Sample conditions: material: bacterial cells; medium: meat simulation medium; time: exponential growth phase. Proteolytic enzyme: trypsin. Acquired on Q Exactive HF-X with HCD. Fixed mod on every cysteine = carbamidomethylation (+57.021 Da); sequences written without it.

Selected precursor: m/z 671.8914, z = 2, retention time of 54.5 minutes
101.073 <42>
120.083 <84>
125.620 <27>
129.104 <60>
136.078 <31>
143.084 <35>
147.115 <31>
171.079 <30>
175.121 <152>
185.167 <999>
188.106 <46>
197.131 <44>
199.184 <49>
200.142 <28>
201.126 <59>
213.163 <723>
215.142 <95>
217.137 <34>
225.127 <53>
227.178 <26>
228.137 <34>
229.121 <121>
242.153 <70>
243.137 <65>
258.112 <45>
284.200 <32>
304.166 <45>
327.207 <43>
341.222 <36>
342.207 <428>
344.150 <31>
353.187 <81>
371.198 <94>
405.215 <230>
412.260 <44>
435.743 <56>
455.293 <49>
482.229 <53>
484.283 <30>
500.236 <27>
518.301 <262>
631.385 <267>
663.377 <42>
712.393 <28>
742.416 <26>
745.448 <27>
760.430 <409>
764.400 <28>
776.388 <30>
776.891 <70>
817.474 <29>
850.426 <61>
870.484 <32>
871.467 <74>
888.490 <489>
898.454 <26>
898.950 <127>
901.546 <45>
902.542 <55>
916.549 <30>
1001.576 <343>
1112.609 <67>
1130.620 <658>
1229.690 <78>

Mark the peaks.
175.121: y1
304.166: y2
405.215: y3
518.301: y4
631.385: y5
760.430: y6
888.490: y7
1001.576: y8
1130.620: y9
1229.690: y10
213.163: b2
342.207: b3
455.293: b4
712.393: b6
742.416: y6-H2O
870.484: y7-H2O
871.467: y7-NH3
435.743: y7-H2O++
1112.609: y9-H2O
185.167: a2
663.377: precursor-NH3++
197.131: internal IT-H2O
199.184: internal II-CO
201.126: internal VE-CO
215.142: internal IT
225.127: internal EL-H2O
227.178: internal II
229.121: internal VE
242.153: internal LQ
243.137: internal EL
258.112: internal QE
353.187: internal ELQ-H2O
371.198: internal ELQ
484.283: internal LQEI
101.073: Q immonium

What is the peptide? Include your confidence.
IVELQEIITER (99%)

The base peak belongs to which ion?
The signal at m/z 185.167 is annotated a2: the first 2 residues (IV), charge 1+, minus CO.